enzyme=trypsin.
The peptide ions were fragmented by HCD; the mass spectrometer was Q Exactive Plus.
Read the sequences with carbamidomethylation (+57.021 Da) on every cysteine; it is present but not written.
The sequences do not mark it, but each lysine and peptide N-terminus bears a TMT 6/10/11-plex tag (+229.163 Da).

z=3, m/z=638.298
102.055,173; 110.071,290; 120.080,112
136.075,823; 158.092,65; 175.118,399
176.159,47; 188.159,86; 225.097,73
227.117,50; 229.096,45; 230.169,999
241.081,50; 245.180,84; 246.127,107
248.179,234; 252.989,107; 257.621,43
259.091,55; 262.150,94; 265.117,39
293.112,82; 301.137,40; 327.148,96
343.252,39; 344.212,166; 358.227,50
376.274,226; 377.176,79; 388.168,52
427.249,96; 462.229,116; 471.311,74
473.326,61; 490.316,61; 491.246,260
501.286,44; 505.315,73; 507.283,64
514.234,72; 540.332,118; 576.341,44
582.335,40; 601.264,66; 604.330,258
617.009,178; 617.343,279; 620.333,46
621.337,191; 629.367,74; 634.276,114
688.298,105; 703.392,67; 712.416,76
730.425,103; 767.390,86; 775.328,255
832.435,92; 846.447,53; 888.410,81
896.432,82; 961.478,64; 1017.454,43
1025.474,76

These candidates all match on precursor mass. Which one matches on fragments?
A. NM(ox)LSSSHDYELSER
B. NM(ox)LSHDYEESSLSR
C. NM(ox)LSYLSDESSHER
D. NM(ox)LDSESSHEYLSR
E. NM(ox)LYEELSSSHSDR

E. Count the b and y ions that match: 4 for A, 5 for B, 4 for C, 6 for D and 17 for E.

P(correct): 99%
Marked peaks: 102.055 is imm. E; 110.071 is imm. H; 136.075 is imm. Y; 158.092 is y1-NH3+; 175.118 is y1+; 225.097 is int. SH; 230.169 is cleaved tag; 241.081 is int. EE-H2O; 257.621 is y4++; 259.091 is int. EE; 265.117 is int. YE-CO; 293.112 is int. YE; 301.137 is y5++; 344.212 is b1+; 377.176 is y3+; 388.168 is y7++; 427.249 is b2-CH4SO+; 491.246 is b2+; 514.234 is y4+; 540.332 is b3-CH4SO+; 601.264 is y5+; 604.330 is b3+; 688.298 is y6+; 703.392 is b4-CH4SO+; 767.390 is b4+; 775.328 is y7+; 832.435 is b5-CH4SO+; 888.410 is y8+; 896.432 is b5+; 961.478 is b6-CH4SO+; 1017.454 is y9+; 1025.474 is b6+